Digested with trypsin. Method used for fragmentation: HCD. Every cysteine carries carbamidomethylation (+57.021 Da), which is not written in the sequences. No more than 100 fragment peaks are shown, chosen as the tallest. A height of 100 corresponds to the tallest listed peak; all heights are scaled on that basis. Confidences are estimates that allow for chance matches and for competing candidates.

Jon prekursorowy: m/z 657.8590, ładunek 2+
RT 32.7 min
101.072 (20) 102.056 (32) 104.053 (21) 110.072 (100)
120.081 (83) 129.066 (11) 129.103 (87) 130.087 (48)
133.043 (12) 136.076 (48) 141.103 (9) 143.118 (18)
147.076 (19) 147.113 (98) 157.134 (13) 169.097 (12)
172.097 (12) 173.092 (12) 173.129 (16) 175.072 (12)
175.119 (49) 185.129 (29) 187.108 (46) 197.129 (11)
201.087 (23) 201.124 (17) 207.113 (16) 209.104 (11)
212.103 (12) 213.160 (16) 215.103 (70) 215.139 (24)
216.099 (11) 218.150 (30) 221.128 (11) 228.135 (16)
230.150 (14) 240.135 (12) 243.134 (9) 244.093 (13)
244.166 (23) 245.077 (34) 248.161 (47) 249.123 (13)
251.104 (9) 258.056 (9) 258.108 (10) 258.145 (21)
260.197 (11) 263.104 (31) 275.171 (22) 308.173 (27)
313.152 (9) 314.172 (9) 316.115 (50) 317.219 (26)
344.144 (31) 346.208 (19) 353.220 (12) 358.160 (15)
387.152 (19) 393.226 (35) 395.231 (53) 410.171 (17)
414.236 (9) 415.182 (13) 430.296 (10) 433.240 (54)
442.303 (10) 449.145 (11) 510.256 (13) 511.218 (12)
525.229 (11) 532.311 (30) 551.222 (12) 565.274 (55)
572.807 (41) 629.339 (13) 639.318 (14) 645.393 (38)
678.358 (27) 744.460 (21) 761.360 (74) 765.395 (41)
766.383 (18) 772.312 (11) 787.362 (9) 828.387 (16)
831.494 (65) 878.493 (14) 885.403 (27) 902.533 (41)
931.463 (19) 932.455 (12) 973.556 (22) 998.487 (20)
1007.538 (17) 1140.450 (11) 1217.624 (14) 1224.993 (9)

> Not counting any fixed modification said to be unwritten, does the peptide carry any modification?
Nope.

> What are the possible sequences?
* VAHEGDYLLVAK, 99%

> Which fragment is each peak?
110.072 (imm H) | 147.113 (y1) | 129.103 (y1-H2O) | 130.087 (y1-NH3) | 136.076 (imm Y) | 572.807 (y10++) | 102.056 (imm E) | 218.150 (y2) | 885.403 (b8) | 308.173 (b3) | 317.219 (y3) | 998.487 (b9) | 143.118 (a2) | 201.124 (y2-NH3) | 1007.538 (y9) | 878.493 (y8) | 772.312 (b7) | 430.296 (y4)

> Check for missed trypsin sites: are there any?
No missed cleavages.

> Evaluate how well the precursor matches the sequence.
The error is +4.2 ppm, given a calculated m/z of 657.8563.

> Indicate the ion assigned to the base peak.
m/z: 110.072 | Ion: imm H | Description: the immonium ion of histidine